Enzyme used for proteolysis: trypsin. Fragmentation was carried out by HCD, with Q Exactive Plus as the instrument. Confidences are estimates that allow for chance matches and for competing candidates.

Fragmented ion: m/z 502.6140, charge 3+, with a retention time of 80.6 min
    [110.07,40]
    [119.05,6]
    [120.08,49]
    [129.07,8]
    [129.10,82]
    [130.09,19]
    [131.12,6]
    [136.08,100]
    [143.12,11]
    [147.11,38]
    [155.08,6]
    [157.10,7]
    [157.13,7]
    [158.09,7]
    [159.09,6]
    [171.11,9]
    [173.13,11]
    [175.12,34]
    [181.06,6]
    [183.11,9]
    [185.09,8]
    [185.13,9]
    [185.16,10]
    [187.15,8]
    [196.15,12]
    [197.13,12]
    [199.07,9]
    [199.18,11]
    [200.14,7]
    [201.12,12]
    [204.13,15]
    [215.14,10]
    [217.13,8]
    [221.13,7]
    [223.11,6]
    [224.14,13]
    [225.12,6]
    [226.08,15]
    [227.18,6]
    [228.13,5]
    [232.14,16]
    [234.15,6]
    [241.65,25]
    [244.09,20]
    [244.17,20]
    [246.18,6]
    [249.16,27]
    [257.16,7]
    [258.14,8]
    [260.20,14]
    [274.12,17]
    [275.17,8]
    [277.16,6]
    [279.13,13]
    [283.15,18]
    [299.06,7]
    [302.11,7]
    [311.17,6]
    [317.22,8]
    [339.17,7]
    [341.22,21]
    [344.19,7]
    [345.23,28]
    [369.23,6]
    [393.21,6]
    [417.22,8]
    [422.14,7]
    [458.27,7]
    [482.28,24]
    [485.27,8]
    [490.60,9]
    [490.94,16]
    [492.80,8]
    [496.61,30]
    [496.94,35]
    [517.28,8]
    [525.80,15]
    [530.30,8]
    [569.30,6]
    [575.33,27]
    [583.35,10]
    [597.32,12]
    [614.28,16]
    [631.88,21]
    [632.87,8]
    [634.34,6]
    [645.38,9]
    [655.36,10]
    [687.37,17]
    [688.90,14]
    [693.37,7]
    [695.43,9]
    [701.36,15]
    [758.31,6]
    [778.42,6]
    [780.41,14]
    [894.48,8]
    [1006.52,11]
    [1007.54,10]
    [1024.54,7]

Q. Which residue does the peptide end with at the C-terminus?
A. The residue is arginine (R).

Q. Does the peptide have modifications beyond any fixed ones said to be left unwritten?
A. Nope.

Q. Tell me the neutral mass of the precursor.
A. 1504.820 Da, i.e. (m/z − 1.00728) × 3.

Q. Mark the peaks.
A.
H immonium: 110.07
prec-NH3+++: 496.94
y1: 175.12
prec-H2O+++: 496.61
y3: 345.23
y10++: 575.33
y4++: 241.65
y4: 482.28
y11++: 631.88
b2: 244.09
y2: 232.14
b2-H2O: 226.08
y9++: 525.80
y7-NH3: 780.41
y12++: 688.90
y5: 597.32
y9-NH3++: 517.28
y8: 894.48
y6-NH3: 693.37
b3-H2O: 339.17
y1-NH3: 158.09
b9: 1024.54
b7-H2O: 778.42

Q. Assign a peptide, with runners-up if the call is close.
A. ENLVRPSLDHLGR - confident

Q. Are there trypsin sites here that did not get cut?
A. No missed sites.